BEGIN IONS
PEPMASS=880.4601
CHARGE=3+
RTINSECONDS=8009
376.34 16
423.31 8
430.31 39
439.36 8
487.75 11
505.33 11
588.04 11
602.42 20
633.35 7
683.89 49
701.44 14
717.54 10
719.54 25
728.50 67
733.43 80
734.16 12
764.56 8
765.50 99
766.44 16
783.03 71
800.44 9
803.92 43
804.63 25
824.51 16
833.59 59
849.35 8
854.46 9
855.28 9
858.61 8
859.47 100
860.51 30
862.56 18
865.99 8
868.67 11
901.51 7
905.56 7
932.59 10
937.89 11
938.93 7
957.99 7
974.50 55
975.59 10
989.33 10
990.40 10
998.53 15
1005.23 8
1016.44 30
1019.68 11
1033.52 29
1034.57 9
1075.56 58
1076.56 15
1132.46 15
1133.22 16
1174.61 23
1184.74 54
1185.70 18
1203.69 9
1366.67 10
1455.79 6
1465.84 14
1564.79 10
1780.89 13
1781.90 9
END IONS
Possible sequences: {"(+229.16)-AGFFLPPDEYVVTDPEQEK(+229.16)": 0.99}
PTMs: a TMT 6/10/11-plex tag on the N-terminus and a TMT 6/10/11-plex tag on K19; Taxon: Homo sapiens; Observed mass: 2638.358 Da; Residues the ladder does not order: A1-L5, P7-E9, P15-E16, Q17-E18
Fragment matches: 376.34 y1 | 430.31 y5^2 | 487.75 y6^2 | 505.33 y2 or b3 | 588.04 y8^2 | 602.42 b9^2 | 633.35 y3 | 683.89 b10^2 | 733.43 b11^2 | 765.50 b5 | 766.44 b5 isotope | 783.03 b12^2 | 824.51 b13-H2O^2 | 833.59 b13^2 | 859.47 y5 | 860.51 y5 isotope | 862.56 b6 | 937.89 y14^2 | 974.50 y6 | 975.59 y6 isotope | 1075.56 y7 | 1076.56 y7 isotope | 1132.46 b18^2 or y17-H2O^2 | 1174.61 y8 | 1203.69 b9 | 1366.67 b10 | 1465.84 b11 | 1564.79 b12 | 1780.89 b14 | 1781.90 b14 isotope

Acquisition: Sample from Homo sapiens. enzyme=trypsin. Which instrument and fragmentation? Orbitrap Fusion Lumos and CID. Fragment m/z values are accurate only to about 0.5.